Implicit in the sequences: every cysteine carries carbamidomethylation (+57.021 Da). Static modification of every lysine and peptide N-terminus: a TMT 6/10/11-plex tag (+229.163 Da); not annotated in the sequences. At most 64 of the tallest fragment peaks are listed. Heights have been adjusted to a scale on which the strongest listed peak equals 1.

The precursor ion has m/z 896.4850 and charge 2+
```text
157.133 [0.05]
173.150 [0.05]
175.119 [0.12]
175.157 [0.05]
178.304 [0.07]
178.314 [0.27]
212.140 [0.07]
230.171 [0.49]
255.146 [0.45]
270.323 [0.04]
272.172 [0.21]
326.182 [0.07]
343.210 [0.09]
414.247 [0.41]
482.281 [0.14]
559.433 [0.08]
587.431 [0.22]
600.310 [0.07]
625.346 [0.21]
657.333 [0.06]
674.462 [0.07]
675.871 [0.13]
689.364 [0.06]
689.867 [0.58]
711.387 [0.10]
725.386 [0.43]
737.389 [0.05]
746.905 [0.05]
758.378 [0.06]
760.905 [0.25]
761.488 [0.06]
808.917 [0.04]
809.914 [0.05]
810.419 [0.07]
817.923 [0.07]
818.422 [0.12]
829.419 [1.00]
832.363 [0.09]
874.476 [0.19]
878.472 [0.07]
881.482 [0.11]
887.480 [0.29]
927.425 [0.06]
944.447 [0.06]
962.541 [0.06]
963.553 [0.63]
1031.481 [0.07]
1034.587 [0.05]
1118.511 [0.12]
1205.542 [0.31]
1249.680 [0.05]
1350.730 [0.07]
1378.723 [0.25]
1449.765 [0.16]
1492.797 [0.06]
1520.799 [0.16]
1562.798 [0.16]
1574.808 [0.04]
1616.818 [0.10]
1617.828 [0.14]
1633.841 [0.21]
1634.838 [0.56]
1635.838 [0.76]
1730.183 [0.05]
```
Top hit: KSSSDATGGEAAPR
ID confidence: 99%
PTMs: only the fixed ones
Precursor mass error: +1.5 ppm
Cleavages seen: 13 of 13
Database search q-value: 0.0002
Precursor neutral mass: 1790.955 Da
Explained peaks:
175.12: y1
272.17: y2
343.21: y3
414.25: y4
600.31: y6
657.33: y7
758.38: y8
829.42: y9
944.45: y10
1031.48: y11
1118.51: y12
1205.54: y13
587.43: b1
674.46: b2
761.49: b3
963.55: b5
1034.59: b6
1249.68: b9
625.35: b9++
1378.72: b10
689.87: b10++
1449.77: b11
725.39: b11++
1520.80: b12
760.91: b12++
255.15: y2-NH3
326.18: y3-NH3
927.43: y10-NH3
559.43: a1
1350.73: a10
1492.80: a12
887.48: prec-H2O++
230.17: whole tag

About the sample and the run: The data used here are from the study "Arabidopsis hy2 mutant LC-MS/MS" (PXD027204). The sample was obtained from Arabidopsis thaliana. Experimental condition: strain: Col-4; material: seedlings; genotype: wild type; medium: half-strength Murashige and Skoog, 1% sucrose, agar; fraction: 5. The peptides come from proteins digested with trypsin. Instrument: Orbitrap Fusion Lumos, HCD.